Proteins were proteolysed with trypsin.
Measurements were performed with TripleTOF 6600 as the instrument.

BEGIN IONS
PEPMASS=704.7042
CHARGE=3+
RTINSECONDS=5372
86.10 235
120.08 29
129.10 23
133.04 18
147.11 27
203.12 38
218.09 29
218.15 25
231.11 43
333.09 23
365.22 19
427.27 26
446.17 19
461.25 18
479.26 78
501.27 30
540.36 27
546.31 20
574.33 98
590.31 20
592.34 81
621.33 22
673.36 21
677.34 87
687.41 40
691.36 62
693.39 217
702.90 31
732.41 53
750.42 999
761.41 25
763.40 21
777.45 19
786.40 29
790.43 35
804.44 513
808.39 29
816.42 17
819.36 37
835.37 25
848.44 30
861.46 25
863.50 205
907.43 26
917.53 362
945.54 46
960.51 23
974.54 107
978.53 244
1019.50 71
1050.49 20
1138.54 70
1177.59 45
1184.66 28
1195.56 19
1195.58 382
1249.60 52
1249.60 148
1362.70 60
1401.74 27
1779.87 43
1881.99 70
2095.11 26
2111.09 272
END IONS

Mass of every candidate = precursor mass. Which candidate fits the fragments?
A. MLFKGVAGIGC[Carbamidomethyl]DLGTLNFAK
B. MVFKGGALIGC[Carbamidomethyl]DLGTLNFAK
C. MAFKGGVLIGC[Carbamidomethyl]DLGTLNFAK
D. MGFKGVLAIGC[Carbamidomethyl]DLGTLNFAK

B.

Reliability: 0.99
Ions assigned:
86.10 imm L/I
120.08 imm F
129.10 y_1-H2O
133.04 imm C(cam)
147.11 y_1
203.12 a_2
218.15 y_2
231.11 b_2
333.09 internal GC[Carbamidomethyl]D
365.22 y_3
446.17 internal IGC[Carbamidomethyl]D
461.25 y_4-H2O
479.26 y_4
592.34 y_5
691.36 b_7
693.39 y_6
732.41 y_7-H2O
750.42 y_7
804.44 b_8
863.50 y_8
917.53 b_9
960.51 y_9-H2O
974.54 b_10
978.53 y_9
1138.54 y_10
1195.58 y_11
1249.60 b_12
1362.70 b_13
1881.99 y_18